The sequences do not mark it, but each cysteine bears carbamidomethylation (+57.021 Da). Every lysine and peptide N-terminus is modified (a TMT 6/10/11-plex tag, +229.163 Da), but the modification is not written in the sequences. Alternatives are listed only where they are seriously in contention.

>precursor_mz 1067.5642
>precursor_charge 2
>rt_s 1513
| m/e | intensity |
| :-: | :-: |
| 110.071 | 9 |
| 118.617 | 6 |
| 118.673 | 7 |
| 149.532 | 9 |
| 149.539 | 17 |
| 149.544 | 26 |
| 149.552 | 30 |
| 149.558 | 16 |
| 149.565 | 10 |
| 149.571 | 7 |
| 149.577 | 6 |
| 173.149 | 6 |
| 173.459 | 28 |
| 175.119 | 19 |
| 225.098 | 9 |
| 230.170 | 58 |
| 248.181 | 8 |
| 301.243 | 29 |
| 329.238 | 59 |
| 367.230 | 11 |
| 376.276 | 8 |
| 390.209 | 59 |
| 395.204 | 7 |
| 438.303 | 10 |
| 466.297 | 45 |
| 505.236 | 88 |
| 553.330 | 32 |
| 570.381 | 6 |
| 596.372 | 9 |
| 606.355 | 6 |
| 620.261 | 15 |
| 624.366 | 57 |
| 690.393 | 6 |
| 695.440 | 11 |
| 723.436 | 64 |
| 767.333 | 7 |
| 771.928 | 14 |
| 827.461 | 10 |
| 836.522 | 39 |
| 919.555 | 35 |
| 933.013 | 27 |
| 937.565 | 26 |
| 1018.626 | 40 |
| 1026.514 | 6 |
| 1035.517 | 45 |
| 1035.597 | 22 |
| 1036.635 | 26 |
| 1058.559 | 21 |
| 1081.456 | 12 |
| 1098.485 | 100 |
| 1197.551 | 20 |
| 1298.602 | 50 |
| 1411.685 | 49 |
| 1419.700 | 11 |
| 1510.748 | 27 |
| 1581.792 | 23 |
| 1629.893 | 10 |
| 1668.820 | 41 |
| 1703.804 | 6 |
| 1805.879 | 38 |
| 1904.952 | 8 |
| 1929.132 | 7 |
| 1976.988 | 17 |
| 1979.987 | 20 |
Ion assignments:
175.119,y1
390.209,y3
505.236,y4
620.261,y5
767.333,y6
1098.485,y9
1197.551,y10
1298.602,y11
1411.685,y12
1510.748,y13
1581.792,y14
1668.820,y15
1805.879,y16
329.238,b1
466.297,b2
553.330,b3
624.366,b4
723.436,b5
836.522,b6
937.565,b7
1036.635,b8
1629.893,b13
1081.456,y9-NH3
606.355,b4-H2O
919.555,b7-H2O
1018.626,b8-H2O
301.243,a1
438.303,a2
596.372,a4
695.440,a5
1058.559,p-H2O++
225.098,internal-HS
395.204,internal-HSAV
110.071,imm. H
230.170,intact tag
Ranking: {"VHSAVITVPAYFN(+0.98)DSQR": "confident"}
Elemental formula: C93[13C]4H149N24[15N]O29
Matched intensity: 74%
Cleavages seen: 13 of 16
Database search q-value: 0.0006
From protein: Heat shock-related 70 kDa protein 2 (HSPA2, P54652)
Residues: 140-156
Taxon: Homo sapiens
Order not fixed by the main ion series: P9-Y11, S15-Q16

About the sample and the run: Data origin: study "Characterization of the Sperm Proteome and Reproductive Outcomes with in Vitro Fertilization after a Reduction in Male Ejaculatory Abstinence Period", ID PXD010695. The sample was sourced from Homo sapiens. Sample details: material: sperm from semen; clinical group: normal. Protein digestion was performed with trypsin. Instrument: Orbitrap Fusion, HCD.